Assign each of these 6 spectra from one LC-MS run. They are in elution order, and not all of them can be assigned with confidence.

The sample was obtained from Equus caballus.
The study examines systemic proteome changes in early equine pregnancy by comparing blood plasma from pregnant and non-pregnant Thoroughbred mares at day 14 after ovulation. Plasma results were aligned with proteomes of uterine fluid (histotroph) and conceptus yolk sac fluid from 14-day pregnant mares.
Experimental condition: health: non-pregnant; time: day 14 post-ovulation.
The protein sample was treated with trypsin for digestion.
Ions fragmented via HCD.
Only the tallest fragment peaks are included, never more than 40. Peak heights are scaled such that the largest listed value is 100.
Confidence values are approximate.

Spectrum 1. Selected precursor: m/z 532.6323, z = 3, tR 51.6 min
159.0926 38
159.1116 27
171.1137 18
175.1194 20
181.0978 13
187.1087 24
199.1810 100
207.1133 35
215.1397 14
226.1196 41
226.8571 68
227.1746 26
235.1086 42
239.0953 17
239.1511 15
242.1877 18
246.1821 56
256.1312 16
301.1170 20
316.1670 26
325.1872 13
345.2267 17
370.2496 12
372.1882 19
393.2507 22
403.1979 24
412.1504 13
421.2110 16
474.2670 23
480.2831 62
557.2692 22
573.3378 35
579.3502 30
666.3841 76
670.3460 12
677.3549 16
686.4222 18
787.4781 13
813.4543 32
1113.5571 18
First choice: LLKQN(+0.98)GQFSVSFVK (90%)
Modified residues: deamidation on N5 | Calculated mass: 1594.8719 Da | Precursor mass error: +2.0 ppm | Precursor neutral mass: 1594.875 Da
Peak annotations: a2+ 199.18; b2+ 227.17; y2+ 246.18; int. QN(+0.98)G 301.12; int. KQN(+0.98) 372.19; y3+ 393.25; int. FSVS 421.21; y4+ 480.28; y5+ 579.35; y6+ 666.38; y7+ 813.45; y10+ 1113.56

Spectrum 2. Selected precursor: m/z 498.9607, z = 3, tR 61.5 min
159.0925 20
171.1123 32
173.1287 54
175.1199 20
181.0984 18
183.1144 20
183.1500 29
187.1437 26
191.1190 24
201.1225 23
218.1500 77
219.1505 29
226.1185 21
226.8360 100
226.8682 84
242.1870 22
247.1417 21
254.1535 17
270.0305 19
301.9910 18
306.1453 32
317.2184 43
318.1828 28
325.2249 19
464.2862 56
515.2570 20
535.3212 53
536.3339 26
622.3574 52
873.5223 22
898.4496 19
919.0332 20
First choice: LKTVLGNFSAFVAK (90%)
Modified residues: none | Calculated mass: 1493.8606 Da | Precursor mass error: -0.2 ppm | Precursor neutral mass: 1493.860 Da | Peptide ends: one end was not made by the enzyme
Peak annotations: y2-NH3+ 201.12; y2+ 218.15; b2+ 242.19; int. FSA 306.15; y3+ 317.22; int. AFV 318.18; b3-H2O+ 325.22; y4+ 464.29; y5+ 535.32; y6+ 622.36; b8+ 873.52

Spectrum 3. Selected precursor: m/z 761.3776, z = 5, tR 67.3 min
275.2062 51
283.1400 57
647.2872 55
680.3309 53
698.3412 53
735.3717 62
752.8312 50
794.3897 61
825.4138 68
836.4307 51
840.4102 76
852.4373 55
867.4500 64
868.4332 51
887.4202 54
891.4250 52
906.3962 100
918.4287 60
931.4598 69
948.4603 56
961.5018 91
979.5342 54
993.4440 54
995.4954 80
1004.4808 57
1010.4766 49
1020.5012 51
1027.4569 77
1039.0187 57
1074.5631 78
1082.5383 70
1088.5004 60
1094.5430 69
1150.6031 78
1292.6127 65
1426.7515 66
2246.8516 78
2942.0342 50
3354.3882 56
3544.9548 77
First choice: NSVNELSHNVESISQSSSSNFQYITALKEM(+15.99)WKK isolated at M+1 (50%)
Precursor neutral mass: 3801.852 Da (M+1 peak)
Peak annotations: y2+ 275.21; b3-H2O+ 283.14; b12-NH3++ 647.29; y7-NH3+ 961.50; y16++ 995.50; y17++ 1039.02; y18++ 1082.54; b10+ 1094.54; y9+ 1150.60; y11+ 1426.75

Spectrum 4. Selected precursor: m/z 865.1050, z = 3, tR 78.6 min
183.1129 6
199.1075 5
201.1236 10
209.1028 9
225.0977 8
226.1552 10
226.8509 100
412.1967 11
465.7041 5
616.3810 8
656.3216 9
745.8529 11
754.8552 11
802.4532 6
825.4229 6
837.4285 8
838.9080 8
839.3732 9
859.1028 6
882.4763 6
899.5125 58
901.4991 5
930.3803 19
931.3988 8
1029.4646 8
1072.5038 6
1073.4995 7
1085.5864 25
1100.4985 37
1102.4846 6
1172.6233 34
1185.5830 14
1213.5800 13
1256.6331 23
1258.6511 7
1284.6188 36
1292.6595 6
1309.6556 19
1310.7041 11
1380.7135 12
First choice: C(+39.99)SGRIVGGC(+57.02)VAIAHSWPWQISLR (65%)
Precursor neutral mass: 2592.293 Da
Peak annotations: int. IS-H2O 183.11; int. IS 201.12; int. AH 209.10; int. HS 225.10; int. PWQ 412.20; b9++ 465.70; y5+ 616.38; b6+ 656.32; b15-H2O++ 745.85; b15++ 754.86; y6+ 802.45; b16-H2O++ 838.91; b16-NH3++ 839.37; parent-H2O+++ 859.10; y7-NH3+ 882.48; y7+ 899.51; b9+ 930.38; b10+ 1029.46; a11+ 1072.50; a11+ isotope 1073.50; y8+ 1085.59; b11+ 1100.50; y9+ 1172.62; a12+ 1185.58; b12+ 1213.58; b13+ 1284.62; y10-NH3+ 1292.66; y10+ 1309.66; y11+ 1380.71

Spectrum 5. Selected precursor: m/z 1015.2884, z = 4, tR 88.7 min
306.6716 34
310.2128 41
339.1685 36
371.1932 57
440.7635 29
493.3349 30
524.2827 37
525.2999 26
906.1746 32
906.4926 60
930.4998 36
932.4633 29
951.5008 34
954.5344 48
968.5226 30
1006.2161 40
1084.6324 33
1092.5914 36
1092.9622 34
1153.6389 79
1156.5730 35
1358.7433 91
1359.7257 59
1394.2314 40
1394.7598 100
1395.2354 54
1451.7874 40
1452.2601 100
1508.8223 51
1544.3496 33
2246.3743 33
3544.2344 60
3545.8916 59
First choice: SSPVIIDASTAIDAPSN(+0.98)LHFLATTPNSLLISWQPPRAR (30%)
Precursor neutral mass: 4057.124 Da
Peak annotations: int. PVI 310.21; b4+ 371.19; y24+++ 906.49; y17++ 954.53; y26+++ 968.52; y27+++ 1006.22; y19++ 1084.63; y30+++ 1092.59; y25++ 1394.76; y26++ 1452.26; y27++ 1508.82; y28++ 1544.35

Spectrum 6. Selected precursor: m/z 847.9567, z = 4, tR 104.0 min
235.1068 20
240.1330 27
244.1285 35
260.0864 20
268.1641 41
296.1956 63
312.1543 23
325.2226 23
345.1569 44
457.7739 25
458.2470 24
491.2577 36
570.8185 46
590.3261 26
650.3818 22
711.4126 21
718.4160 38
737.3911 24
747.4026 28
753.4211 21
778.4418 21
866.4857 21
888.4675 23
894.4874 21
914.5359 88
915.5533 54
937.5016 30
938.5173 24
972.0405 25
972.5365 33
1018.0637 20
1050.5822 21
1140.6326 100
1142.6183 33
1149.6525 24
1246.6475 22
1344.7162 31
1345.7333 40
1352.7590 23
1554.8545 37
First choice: NDSGDPVVIAC(+57.02)LIKGFFPLGFPEPVKVTWGK isolated at M+1 (55%)
Precursor neutral mass: 3387.798 Da (M+1 peak)
Peak annotations: int. DSG 260.09; int. PLG 268.16; int. PVV 296.20; int. DPV 312.15; int. PVK 325.22; int. IAC(+57.02) 345.16; y8++ 457.77; y4+ 491.26; y10++ 570.82; y5+ 590.33; int. PEPVKV 650.38; int. PVKVTW 711.41; y6+ 718.42; y8+ 914.54; y10+ 1140.63; y12+ 1344.72; y14+ 1554.85